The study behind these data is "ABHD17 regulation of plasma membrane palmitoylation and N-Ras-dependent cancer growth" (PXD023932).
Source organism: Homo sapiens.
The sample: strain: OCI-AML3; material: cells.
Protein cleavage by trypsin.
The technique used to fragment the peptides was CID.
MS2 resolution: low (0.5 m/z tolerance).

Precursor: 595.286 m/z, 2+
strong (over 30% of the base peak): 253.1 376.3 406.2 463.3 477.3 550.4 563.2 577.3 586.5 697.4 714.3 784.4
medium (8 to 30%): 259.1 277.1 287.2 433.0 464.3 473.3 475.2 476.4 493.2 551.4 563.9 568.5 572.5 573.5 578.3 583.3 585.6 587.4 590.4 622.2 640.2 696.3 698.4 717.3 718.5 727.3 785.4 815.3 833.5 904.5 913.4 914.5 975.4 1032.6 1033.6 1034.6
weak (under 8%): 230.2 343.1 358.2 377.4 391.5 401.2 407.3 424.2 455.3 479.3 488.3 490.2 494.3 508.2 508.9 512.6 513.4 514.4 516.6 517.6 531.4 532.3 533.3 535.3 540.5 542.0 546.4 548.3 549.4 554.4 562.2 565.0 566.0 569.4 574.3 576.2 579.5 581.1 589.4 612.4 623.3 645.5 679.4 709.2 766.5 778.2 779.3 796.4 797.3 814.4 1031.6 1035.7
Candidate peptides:
1) M[Oxidation]EESFSSK[TMT6plex] [0.99]
PTMs: oxidation on M1 and a TMT 6/10/11-plex tag on K8; Calculated mass: 1188.5535 Da; Explained intensity: 43%; Protein: Lamina-associated polypeptide 2, isoforms beta/gamma (TMPO, P42167)
Fragment matches: b(2)-H2O (259.1), b(2) (277.1), y(1) (376.3), y(1) isotope (377.4), b(3) (406.2), b(3) isotope (407.3), y(2) (463.3), y(2) isotope (464.3), b(4)-H2O (475.2), b(4) (493.2), b(4) isotope (494.3), y(3) (550.4), y(3) isotope (551.4), parent-H2O++ (586.5), b(5)-H2O (622.2), b(5)-H2O isotope (623.3), b(5) (640.2), y(4)-H2O (679.4), y(4) (697.4), y(4) isotope (698.4), b(6)-H2O (709.2), b(6) (727.3), y(5)-H2O (766.5), y(5) (784.4), y(5) isotope (785.4), b(7)-H2O (796.4), b(7) (814.4), y(6) (913.4), y(6) isotope (914.5)